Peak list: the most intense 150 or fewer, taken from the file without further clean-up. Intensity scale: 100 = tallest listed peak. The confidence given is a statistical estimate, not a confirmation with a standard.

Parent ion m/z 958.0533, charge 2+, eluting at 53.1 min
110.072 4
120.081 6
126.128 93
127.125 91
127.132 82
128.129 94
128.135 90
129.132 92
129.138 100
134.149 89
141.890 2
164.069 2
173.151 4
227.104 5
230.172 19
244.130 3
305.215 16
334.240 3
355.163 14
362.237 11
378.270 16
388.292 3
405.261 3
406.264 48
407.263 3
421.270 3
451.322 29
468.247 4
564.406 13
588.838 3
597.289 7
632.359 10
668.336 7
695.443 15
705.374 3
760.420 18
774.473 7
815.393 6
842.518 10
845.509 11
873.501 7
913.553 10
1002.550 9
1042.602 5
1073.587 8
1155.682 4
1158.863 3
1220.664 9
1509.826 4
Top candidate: (tmtpro)-TPEQLEAFMLK(tmtpro)
ID confidence: 0.99
PTMs: a TMTpro tag on the N-terminus and a TMTpro tag on K11
Mass error: +7.2 ppm
Explained intensity: 92%
Bonds covered: 9 of 10
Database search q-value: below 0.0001
Protein: Proton-coupled zinc antiporter SLC30A9, mitochondrial (Slc30a9, Q5IRJ6)
Protein positions: 522-532
Taxon: Mus musculus
Fragment ions: imm. F = 120.081 | reporter = 126.128 | reporter = 127.125 | reporter = 127.132 | reporter = 128.129 | reporter = 128.135 | reporter = 129.132 | reporter = 129.138 | reporter = 134.149 | PE internal = 227.104 | tag ion = 305.215 | PEQ internal = 355.163 | a1 = 378.270 | b1 = 406.264 | y1 = 451.322 | PEQL internal = 468.247 | y2 = 564.406 | PEQLE internal = 597.289 | b3 = 632.359 | y3 = 695.443 | b4 = 760.420 | y4 = 842.518 | a5 = 845.509 | b5 = 873.501 | y5 = 913.553 | b6 = 1002.550 | y6 = 1042.602 | b7 = 1073.587 | y7 = 1155.682 | b8 = 1220.664 | y10 = 1509.826

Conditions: Organism(s): Mus musculus. Conditions of this sample: material: medial prefrontal cortex. Proteins were digested with trypsin. MS used: Orbitrap Fusion Lumos.